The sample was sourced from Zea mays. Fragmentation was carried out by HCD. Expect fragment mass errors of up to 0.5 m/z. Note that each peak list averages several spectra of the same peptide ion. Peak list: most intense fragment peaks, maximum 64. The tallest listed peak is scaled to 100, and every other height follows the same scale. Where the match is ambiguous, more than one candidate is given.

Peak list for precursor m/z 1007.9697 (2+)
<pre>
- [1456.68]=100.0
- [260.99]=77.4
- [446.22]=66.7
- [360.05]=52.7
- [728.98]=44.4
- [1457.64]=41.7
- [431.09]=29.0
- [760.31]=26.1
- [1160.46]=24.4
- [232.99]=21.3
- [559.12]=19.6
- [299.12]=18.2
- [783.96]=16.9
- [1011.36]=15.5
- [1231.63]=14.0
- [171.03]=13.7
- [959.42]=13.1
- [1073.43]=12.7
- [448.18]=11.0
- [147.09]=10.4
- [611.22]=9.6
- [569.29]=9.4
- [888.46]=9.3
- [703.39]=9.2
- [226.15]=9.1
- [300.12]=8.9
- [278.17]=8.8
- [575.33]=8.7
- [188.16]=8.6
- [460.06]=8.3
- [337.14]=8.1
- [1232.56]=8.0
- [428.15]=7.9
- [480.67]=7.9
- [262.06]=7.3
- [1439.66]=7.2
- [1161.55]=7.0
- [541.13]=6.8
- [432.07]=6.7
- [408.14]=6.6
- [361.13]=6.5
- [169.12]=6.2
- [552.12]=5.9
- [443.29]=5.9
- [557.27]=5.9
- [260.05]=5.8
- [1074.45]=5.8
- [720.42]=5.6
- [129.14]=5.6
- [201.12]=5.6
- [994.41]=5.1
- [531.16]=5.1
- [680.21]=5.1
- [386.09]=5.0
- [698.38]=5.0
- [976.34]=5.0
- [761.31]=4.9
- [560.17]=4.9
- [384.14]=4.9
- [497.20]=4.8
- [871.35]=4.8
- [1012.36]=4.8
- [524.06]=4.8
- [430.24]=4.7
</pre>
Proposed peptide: MEVAQPQASNAQGGAEPAMK, probability 99%
Molecular formula: C82H135N25O30S2
Calculated monoisotopic mass: 2013.9248 Da
Matched intensity: 77%
Matched peaks:
m/z 147.09: y1
m/z 278.17: y2
m/z 446.22: y4
m/z 575.33: y5
m/z 703.39: y7
m/z 760.31: y8
m/z 888.46: y9
m/z 959.42: y10
m/z 1073.43: y11
m/z 1160.46: y12
m/z 1231.63: y13
m/z 680.21: y14 2+
m/z 1456.68: y15
m/z 728.98: y15 2+
m/z 260.99: b2
m/z 360.05: b3
m/z 431.09: b4
m/z 559.12: b5
m/z 129.14: y1-H2O
m/z 260.05: y2-H2O
m/z 428.15: y4-H2O
m/z 557.27: y5-H2O
m/z 871.35: y9-NH3
m/z 1439.66: y15-NH3
m/z 783.96: y16-H2O 2+
m/z 541.13: b5-H2O
m/z 232.99: a2
m/z 531.16: a5
m/z 361.13: b3 M+1
m/z 432.07: b4 M+1
m/z 560.17: b5 M+1
m/z 761.31: y8 M+1
m/z 1074.45: y11 M+1
m/z 1161.55: y12 M+1
m/z 1232.56: y13 M+1
m/z 1457.64: y15 M+1